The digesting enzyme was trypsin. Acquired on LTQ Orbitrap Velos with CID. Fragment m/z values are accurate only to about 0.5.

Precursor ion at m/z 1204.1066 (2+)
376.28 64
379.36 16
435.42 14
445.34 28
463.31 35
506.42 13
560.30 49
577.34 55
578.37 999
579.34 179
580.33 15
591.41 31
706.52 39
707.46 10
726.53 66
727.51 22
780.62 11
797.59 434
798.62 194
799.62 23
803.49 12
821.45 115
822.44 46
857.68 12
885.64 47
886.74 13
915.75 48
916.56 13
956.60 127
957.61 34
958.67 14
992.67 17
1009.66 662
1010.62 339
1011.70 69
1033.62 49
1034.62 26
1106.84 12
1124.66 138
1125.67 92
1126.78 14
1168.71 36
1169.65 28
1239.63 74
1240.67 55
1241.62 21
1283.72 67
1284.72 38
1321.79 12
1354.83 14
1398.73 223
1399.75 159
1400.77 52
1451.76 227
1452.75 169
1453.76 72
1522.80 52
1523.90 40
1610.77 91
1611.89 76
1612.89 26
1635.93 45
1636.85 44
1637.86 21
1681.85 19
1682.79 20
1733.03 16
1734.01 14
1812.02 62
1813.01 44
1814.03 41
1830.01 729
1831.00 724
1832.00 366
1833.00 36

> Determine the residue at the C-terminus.
Arginine (R)

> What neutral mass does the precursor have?
2406.199 Da, calculated as (m/z − 1.00728) × 2.

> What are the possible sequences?
1. (itraq8)-ASDPPLAPDDDPDAPAAQLAR [firm]

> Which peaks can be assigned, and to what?
376.28  b1
445.34  b2-H2O
463.31  b2
560.30  b3-H2O
578.37  b3
579.34  b3 isotope
726.53  y7
727.51  y7 isotope
797.59  y8
798.62  y8 isotope
885.64  b6
886.74  b6 isotope
915.75  y18++
956.60  b7
957.61  b7 isotope
1009.66  y10
1010.62  y10 isotope
1124.66  y11
1125.67  y11 isotope
1168.71  b9
1169.65  b9 isotope
1239.63  y12
1240.67  y12 isotope
1283.72  b10
1284.72  b10 isotope
1398.73  b11
1399.75  b11 isotope
1451.76  y14
1452.75  y14 isotope
1522.80  y15
1523.90  y15 isotope
1610.77  b13
1611.89  b13 isotope
1635.93  y16
1636.85  y16 isotope
1681.85  b14
1682.79  b14 isotope
1812.02  y18-H2O
1830.01  y18
1831.00  y18 isotope